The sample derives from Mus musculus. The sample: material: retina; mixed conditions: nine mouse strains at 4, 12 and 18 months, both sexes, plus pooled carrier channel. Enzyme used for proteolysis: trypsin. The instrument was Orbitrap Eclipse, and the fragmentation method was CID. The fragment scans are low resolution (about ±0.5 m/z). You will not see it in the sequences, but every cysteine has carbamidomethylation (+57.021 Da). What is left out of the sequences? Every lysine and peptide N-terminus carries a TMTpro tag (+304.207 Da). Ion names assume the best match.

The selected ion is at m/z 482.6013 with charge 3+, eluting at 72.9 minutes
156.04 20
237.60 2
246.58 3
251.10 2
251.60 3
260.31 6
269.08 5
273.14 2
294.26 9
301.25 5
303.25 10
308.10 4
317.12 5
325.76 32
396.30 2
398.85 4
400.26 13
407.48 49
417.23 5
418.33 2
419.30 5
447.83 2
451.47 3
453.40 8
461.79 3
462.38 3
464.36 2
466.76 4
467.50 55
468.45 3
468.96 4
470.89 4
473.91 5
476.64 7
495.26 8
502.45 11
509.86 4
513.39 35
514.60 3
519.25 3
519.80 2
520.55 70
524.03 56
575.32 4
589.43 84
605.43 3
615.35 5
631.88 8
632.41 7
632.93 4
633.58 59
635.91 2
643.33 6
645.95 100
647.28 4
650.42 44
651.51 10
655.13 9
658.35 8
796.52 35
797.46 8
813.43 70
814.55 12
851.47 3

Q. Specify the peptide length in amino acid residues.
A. It contains 9 residues.

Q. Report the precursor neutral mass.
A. Using (m/z − 1.00728) × 3, the mass is 1444.782 Da.

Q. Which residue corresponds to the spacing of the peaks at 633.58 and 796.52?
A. Gap of 162.94 observed, consistent with residue mass 163.06 for tyrosine (Y).

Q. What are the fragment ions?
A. 156.04: y(1); 325.76: y(5)^2; 400.26: y(3); 407.48: y(6)^2; 419.30: b(1); 467.50: b(5)^2; 502.45: b(2)-H2O; 513.39: y(4); 524.03: b(6)^2; 589.43: b(7)^2; 605.43: a(3); 633.58: b(3); 645.95: b(8)^2; 650.42: y(5); 651.51: y(5) M+1; 796.52: b(4); 797.46: b(4) M+1; 813.43: y(6); 814.55: y(6) M+1

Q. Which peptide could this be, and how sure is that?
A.
- NTIYHLMLH | very high